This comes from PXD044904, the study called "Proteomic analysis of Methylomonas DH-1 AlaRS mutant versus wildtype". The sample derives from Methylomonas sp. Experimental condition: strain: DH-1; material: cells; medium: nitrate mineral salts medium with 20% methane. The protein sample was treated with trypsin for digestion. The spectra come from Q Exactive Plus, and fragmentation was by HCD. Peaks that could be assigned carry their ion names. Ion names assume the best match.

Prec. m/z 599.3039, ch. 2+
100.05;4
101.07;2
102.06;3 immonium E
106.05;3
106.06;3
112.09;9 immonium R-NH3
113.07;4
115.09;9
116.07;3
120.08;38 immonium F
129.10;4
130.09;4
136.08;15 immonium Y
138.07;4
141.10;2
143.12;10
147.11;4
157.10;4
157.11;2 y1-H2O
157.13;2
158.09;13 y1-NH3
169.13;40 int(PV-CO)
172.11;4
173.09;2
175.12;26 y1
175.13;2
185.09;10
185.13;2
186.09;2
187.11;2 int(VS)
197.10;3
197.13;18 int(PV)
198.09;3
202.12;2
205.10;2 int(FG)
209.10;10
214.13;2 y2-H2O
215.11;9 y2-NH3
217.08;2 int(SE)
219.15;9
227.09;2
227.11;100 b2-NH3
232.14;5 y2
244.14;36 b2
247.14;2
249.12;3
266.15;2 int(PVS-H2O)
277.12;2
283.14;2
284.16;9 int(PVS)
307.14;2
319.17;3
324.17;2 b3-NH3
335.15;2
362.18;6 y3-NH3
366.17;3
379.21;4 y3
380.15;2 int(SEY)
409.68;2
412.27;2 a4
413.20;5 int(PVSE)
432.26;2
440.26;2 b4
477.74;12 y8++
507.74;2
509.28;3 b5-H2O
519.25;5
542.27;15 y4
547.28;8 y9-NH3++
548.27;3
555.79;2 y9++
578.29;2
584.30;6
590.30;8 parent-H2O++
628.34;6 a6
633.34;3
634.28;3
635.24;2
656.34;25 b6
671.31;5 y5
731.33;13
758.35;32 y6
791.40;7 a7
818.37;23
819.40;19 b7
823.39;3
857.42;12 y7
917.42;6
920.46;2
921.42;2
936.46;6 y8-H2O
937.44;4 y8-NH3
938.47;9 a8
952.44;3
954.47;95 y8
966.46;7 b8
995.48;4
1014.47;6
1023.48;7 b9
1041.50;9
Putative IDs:
1. SRPVSEYFGR, probability 99%
Modified residues: none
Monoisotopic mass: 1196.5938 Da
Bond coverage: 9 of 9
Neutral mass: 1196.593 Da